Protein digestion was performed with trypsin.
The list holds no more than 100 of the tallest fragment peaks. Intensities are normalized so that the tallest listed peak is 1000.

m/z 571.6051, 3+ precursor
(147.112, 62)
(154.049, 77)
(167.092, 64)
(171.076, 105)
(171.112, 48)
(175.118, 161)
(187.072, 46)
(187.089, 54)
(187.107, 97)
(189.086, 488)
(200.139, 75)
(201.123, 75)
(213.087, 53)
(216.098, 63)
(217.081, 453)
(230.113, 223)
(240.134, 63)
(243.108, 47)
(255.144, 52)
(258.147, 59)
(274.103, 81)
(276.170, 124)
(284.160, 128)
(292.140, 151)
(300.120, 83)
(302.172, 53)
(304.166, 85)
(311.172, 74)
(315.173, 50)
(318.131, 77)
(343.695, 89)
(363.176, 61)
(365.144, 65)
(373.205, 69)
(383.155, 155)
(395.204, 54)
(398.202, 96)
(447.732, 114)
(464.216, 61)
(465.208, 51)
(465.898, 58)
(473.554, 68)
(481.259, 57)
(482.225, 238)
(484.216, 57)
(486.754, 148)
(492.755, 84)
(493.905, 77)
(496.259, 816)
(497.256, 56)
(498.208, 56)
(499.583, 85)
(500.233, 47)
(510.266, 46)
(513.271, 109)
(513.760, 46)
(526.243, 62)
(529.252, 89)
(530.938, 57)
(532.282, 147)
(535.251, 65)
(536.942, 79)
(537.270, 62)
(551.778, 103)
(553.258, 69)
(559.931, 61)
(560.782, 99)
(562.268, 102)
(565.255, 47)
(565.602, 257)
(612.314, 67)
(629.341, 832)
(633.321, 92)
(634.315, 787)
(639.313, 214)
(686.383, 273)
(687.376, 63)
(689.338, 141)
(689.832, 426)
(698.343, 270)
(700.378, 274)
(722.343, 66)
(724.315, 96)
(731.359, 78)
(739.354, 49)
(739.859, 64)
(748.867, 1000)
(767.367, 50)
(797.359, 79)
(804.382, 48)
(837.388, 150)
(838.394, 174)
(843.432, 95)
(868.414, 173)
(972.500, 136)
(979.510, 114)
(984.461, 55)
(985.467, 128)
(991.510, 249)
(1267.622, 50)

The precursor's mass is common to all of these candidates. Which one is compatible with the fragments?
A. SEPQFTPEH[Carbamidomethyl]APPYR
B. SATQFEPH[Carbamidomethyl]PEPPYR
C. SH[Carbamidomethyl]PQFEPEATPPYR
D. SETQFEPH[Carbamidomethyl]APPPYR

Best fit: D

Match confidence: high
Peak labels: y1 at 175.118, y4 at 532.282, y5 at 629.341, y5 2+ at 315.173, y6 at 700.378, y7 2+ at 447.732, y8 at 991.510, y8 2+ at 496.259, y9 2+ at 560.782, y10 at 1267.622, y10 2+ at 634.315, y11 2+ at 698.343, y11 3+ at 465.898, y12 2+ at 748.867, y12 3+ at 499.583, b2 at 217.081, b3 at 318.131, y5-NH3 at 612.314, y9-H2O 2+ at 551.778, y11-H2O 2+ at 689.338, y11-NH3 2+ at 689.832, y12-H2O 2+ at 739.859, y13-H2O 2+ at 804.382, b3-H2O at 300.120, a2 at 189.086, p-H2O 3+ at 565.602, int. TQ at 230.113, int. PH[Carbamidomethyl] at 292.140, int. PH[Carbamidomethyl]A at 363.176